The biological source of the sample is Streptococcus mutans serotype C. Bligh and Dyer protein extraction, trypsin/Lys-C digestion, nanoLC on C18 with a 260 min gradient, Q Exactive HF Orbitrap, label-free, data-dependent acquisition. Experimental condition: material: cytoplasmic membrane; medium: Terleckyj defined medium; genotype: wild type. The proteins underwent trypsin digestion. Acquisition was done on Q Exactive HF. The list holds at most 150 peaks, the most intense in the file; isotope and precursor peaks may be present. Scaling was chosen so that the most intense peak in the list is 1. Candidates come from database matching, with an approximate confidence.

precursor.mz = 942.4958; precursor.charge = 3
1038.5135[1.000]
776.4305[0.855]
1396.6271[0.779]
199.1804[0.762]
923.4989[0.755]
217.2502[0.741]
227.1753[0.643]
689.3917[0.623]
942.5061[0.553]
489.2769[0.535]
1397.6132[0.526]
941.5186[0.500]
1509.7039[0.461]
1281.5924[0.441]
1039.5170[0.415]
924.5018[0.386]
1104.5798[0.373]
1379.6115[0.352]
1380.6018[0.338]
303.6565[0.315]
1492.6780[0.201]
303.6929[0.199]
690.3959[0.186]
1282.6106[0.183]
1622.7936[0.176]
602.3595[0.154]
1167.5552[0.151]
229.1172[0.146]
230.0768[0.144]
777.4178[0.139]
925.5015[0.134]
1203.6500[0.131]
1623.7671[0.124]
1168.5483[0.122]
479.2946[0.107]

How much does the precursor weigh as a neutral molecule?
Taking the proton mass 1.00728 off the m/z and then multiplying by 3 gives 2824.466 Da.

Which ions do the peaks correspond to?
489.2769 [y4]; 602.3595 [y5]; 689.3917 [y6]; 776.4305 [y7]; 923.4989 [y8]; 1038.5135 [y9]; 1167.5552 [y10]; 1281.5924 [y11]; 1396.6271 [y12]; 1509.7039 [y13]; 1622.7936 [y14]; 227.1753 [b2]; 1104.5798 [b10]; 1203.6500 [b11]; 1379.6115 [y12-NH3]; 1492.6780 [y13-NH3]; 199.1804 [a2]; 229.1172 [internal LD]; 230.0768 [internal DN]; 690.3959 [y6 13C]; 924.5018 [y8 13C]; 925.5015 [y8 13C2]; 1039.5170 [y9 13C]; 1168.5483 [y10 13C]

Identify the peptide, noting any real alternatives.
LIVDTLTNAYVLLDNEDFSSLTNVR [90%]

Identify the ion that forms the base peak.
m/z: 1038.5135 | Ion: y9 | Description: the last 9 residues (DFSSLTNVR), charge 1+